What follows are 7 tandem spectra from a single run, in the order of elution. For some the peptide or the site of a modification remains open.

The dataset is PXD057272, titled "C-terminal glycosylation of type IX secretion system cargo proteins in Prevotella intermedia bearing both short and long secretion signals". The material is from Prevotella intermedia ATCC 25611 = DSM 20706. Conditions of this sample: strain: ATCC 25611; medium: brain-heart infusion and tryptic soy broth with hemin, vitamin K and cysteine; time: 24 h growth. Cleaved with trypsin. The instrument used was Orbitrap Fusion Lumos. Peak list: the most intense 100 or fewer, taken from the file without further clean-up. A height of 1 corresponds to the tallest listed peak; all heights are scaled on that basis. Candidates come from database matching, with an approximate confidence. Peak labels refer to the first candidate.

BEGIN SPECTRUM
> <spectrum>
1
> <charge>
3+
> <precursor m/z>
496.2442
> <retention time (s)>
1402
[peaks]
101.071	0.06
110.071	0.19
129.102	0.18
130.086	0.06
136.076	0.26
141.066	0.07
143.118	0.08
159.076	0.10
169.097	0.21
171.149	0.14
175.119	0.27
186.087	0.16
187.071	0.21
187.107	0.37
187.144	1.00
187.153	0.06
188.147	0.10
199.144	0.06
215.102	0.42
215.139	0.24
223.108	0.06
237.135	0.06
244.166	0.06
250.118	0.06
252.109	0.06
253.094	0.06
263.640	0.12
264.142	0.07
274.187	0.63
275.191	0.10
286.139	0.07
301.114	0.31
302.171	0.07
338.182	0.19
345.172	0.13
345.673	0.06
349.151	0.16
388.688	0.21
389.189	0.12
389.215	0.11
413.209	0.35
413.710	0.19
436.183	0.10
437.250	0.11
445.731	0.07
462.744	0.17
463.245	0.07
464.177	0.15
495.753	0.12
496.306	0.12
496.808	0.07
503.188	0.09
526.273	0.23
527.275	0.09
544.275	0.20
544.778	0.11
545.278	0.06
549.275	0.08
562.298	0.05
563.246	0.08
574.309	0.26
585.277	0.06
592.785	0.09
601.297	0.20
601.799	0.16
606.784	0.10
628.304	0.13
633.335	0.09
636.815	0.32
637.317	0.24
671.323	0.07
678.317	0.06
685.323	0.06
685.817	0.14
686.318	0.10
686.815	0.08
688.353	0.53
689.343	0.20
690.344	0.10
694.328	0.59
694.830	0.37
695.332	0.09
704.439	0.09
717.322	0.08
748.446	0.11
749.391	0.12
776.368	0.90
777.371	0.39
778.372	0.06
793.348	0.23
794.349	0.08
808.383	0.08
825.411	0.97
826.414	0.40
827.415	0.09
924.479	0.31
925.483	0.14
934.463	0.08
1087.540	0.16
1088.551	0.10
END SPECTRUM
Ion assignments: -
Match: none found

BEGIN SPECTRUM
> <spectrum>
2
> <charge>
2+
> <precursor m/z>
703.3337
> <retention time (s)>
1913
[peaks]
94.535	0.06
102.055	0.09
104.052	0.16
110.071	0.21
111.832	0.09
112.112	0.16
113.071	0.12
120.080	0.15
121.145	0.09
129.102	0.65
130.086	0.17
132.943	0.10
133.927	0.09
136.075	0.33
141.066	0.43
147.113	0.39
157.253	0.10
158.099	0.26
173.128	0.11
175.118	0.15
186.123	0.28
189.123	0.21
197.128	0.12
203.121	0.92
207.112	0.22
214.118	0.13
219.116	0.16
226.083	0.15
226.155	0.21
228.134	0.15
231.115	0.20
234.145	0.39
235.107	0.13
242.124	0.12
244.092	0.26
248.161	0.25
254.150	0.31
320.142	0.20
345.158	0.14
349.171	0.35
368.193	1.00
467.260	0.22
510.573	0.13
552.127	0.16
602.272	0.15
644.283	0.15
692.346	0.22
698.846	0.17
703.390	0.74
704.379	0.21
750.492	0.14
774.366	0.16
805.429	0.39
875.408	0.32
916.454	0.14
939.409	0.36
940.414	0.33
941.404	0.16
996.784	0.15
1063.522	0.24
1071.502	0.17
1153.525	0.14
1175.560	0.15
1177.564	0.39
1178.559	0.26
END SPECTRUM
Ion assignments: 147.11 [y1], 234.15 [y2], 349.17 [y3], 939.41 [y8], 141.07 [b2], 254.15 [b3], 368.19 [b4], 467.26 [b5], 129.10 [y1-H2O], 130.09 [y1-NH3], 774.37 [y7-CH4SO], 875.41 [y8-CH4SO], 113.07 [a2], 226.16 [a3], 104.05 [Imm-M], 940.41 [y8 M+1]
Match: [Delta:H(2)C(2)]-GGLNVTDM[Oxidation]NLDSK
Confidence: strong, 90%
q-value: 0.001; Order not shown by the fragments: G1-G2, T6-L10

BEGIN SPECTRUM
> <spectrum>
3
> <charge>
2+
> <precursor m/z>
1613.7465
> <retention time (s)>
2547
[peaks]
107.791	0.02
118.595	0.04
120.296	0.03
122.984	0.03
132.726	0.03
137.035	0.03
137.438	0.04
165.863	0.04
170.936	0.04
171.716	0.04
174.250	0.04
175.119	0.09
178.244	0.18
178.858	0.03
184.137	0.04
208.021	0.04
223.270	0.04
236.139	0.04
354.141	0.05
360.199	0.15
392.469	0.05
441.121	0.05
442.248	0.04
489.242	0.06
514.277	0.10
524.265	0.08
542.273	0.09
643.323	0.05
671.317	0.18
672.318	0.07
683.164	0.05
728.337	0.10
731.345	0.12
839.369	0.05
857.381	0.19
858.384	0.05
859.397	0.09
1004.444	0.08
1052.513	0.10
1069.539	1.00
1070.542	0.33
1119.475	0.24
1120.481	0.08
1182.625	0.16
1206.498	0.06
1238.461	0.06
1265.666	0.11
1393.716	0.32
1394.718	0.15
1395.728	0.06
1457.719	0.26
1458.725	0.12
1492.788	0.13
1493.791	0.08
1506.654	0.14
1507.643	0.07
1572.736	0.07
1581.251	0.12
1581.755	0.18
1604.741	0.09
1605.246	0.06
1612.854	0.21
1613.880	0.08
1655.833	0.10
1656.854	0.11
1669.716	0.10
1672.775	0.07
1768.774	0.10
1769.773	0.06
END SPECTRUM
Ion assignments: 175.12 [y1], 360.20 [y3], 489.24 [y4], 731.35 [y6], 859.40 [y7], 1069.54 [y9], 1182.63 [y10], 1457.72 [y13], 542.27 [b5], 671.32 [b6], 728.34 [b7], 857.38 [b8], 1004.44 [b9], 1119.48 [b10], 1206.50 [b11], 1506.65 [b14], 1669.72 [b15], 1768.77 [b16], 1052.51 [y9-NH3], 1265.67 [y11-CH4SO], 1393.72 [y13-CH4SO], 1492.79 [y14-CH4SO], 524.27 [b5-H2O], 839.37 [b8-H2O], 514.28 [a5], 643.32 [a6], 1581.25 [prec-CH4SO²⁺], 1604.74 [prec-NH3²⁺], 354.14 [internal-SHE], 672.32 [b6 M+1], 858.38 [b8 M+1], 1070.54 [y9 M+1], 1120.48 [b10 M+1], 1394.72 [y13-CH4SO M+1], 1395.73 [y13-CH4SO M+2], 1458.73 [y13 M+1], 1493.79 [y14-CH4SO M+1], 1581.76 [prec-CH4SO²⁺ M+1], 1605.25 [prec-NH3²⁺ M+1], 1769.77 [b16 M+1]
Match: AVFSHEGEFDSSNVYVGAM[Oxidation]IPLQNQEGQR as its M+1 isotope
Confidence: very strong, 99%
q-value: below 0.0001; Order not shown by the fragments: A1-H5, S12-V14, G17-M19, P21-L22, N24-Q25, G27-Q28

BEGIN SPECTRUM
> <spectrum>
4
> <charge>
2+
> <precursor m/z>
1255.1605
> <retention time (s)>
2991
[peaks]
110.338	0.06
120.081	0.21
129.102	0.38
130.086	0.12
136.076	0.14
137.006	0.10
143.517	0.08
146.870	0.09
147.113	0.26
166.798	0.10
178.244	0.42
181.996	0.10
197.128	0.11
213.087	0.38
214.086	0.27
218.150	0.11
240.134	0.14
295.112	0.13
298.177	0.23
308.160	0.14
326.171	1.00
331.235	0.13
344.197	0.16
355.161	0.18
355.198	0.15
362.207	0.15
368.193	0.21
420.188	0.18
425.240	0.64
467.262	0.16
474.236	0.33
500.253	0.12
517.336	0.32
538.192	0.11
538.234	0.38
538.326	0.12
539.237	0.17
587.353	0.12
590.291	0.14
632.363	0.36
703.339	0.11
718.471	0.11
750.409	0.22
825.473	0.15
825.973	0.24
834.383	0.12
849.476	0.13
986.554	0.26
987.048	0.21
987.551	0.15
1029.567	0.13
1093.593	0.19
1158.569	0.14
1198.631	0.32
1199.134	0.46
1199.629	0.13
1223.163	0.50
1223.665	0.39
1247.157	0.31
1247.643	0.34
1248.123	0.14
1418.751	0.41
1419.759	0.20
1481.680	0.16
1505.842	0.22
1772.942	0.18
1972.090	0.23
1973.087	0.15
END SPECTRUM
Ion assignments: 147.11 [y1], 218.15 [y2], 331.24 [y3], 587.35 [y5], 750.41 [y6], 849.48 [y7], 1972.09 [y18], 986.55 [y18²⁺], 295.11 [b2], 538.23 [b4], 129.10 [y1-H2O], 130.09 [y1-NH3], 474.24 [b4-CH4SO], 1223.16 [prec-CH4SO²⁺], 120.08 [Imm-F], 136.08 [Imm-Y], 539.24 [b4 M+1], 987.05 [y18²⁺ M+1], 987.55 [y18²⁺ M+2], 1223.67 [prec-CH4SO²⁺ M+1], 1973.09 [y18 M+1]
Match: FM[Oxidation]KDPAAQ[Deamidated]VGKDLLEVYQQIAK
Confidence: weak, 55%
Other possibilities: FM[Oxidation]KDPAAQVGKDLLEVYQQIAK as its M+1 isotope [very weak, 35%]

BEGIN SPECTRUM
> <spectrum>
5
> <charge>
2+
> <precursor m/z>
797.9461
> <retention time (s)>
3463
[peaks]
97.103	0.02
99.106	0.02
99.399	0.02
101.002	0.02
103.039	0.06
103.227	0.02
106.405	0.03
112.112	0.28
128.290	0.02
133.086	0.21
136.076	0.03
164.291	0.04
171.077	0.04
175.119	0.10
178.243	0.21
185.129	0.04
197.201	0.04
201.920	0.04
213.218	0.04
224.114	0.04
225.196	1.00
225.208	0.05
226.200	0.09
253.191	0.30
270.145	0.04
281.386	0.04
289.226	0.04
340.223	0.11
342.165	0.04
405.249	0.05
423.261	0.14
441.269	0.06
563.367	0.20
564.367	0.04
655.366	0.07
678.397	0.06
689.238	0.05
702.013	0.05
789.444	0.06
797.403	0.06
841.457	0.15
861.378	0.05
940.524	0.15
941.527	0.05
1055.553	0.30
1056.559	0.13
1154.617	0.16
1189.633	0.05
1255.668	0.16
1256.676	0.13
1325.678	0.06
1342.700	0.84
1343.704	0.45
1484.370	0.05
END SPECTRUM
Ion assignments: 175.12 [y1], 563.37 [y4], 678.40 [y5], 841.46 [y6], 940.52 [y7], 1055.55 [y8], 1154.62 [y9], 1255.67 [y10], 1342.70 [y11], 253.19 [b2], 340.22 [b3], 441.27 [b4], 655.37 [b6], 1325.68 [y11-NH3], 423.26 [b4-H2O], 112.11 [a1], 225.20 [a2], 136.08 [Imm-Y], 226.20 [a2 M+1], 564.37 [y4 M+1], 941.53 [y7 M+1], 1056.56 [y8 M+1], 1256.68 [y10 M+1], 1343.70 [y11 M+1]
Match: [Delta:H(2)C(2)]-LISTVDVYDFLKR
Confidence: moderate, 80%

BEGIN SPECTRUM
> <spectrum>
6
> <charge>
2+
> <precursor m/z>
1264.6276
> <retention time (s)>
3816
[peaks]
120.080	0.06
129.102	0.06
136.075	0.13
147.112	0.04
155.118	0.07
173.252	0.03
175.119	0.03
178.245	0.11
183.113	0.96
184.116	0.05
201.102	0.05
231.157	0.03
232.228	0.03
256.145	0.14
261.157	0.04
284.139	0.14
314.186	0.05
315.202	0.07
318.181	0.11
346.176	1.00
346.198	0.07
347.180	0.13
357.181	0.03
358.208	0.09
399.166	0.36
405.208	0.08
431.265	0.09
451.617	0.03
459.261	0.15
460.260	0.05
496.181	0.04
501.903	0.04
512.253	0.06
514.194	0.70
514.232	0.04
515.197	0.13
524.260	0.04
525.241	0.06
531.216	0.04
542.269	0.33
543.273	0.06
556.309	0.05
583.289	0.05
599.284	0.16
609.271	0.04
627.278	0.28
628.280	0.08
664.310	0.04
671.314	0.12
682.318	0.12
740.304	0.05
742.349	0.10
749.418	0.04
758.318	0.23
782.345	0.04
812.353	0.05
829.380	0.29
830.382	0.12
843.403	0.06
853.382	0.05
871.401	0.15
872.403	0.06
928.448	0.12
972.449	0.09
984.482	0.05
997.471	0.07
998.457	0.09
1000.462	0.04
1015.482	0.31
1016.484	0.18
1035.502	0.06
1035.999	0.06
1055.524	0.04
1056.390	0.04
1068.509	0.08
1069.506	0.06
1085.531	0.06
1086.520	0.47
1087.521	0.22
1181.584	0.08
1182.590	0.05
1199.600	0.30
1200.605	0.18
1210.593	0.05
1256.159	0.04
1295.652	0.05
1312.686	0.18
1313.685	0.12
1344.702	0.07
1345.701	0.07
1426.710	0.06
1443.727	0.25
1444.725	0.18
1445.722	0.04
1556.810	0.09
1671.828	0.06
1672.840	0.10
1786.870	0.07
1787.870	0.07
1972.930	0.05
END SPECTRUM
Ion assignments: 147.11 [y1], 405.21 [y4], 542.27 [y5], 671.31 [y6], 742.35 [y7], 829.38 [y8], 928.45 [y9], 1015.48 [y10], 1086.52 [y11], 1199.60 [y12], 1312.69 [y13], 1443.73 [y14], 1556.81 [y15], 1671.83 [y16], 1786.87 [y17], 1972.93 [y18], 1035.50 [y19²⁺], 183.11 [b2], 346.18 [b3], 459.26 [b4], 556.31 [b5], 972.45 [b8], 1085.53 [b9], 129.10 [y1-H2O], 524.26 [y5-H2O], 525.24 [y5-NH3], 812.35 [y8-NH3], 997.47 [y10-H2O], 998.46 [y10-NH3], 1068.51 [y11-H2O], 1181.58 [y12-H2O], 1295.65 [y13-NH3], 1426.71 [y14-NH3], 155.12 [a2], 318.18 [a3], 431.27 [a4], 256.15 [internal-PW-CO], 284.14 [internal-PW], 399.17 [internal-PWD], 512.25 [internal-LPWD], 514.19 [internal-PWDD], 627.28 [internal-PWDDI], 758.32 [internal-PWDDIM], 136.08 [Imm-Y], 184.12 [b2 M+1], 347.18 [b3 M+1], 460.26 [b4 M+1], 515.20 [internal-PWDD M+1], 543.27 [y5 M+1], 628.28 [internal-PWDDI M+1], 830.38 [y8 M+1], 1016.48 [y10 M+1], 1036.00 [y19²⁺ M+1], 1069.51 [y11-H2O M+1], 1087.52 [y11 M+1], 1182.59 [y12-H2O M+1], 1200.61 [y12 M+1], 1313.69 [y13 M+1], 1444.73 [y14 M+1], 1445.72 [y14 M+2], 1672.84 [y16 M+1], 1787.87 [y17 M+1]
Match: [Delta:H(2)C(2)]-VGYLPWDDIMLLASVSAEHNGSK
Confidence: strong, 90%
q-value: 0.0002; Order not shown by the fragments: V1-G2, N20-S22

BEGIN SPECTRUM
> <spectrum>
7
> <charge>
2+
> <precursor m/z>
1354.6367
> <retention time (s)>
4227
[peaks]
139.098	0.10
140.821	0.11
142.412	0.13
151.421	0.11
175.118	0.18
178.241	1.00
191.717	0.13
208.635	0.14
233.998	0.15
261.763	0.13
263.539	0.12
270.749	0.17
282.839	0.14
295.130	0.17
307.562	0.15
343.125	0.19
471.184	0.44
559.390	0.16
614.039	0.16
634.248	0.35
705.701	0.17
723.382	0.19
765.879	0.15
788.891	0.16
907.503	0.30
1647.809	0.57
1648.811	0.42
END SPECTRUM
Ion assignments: 175.12 [y1], 723.38 [y6], 907.50 [y8], 1647.81 [y14], 343.13 [b3], 471.18 [b4], 634.25 [b5], 1648.81 [y14 M+1]
Match: [Acetyl]-DGQQYWLQPDNWLDAIYSNALR
Confidence: very weak, 20%
Other possibilities: [Acetyl]-DGQQYWLQPDNWIDAIYSNALR [very weak, 20%]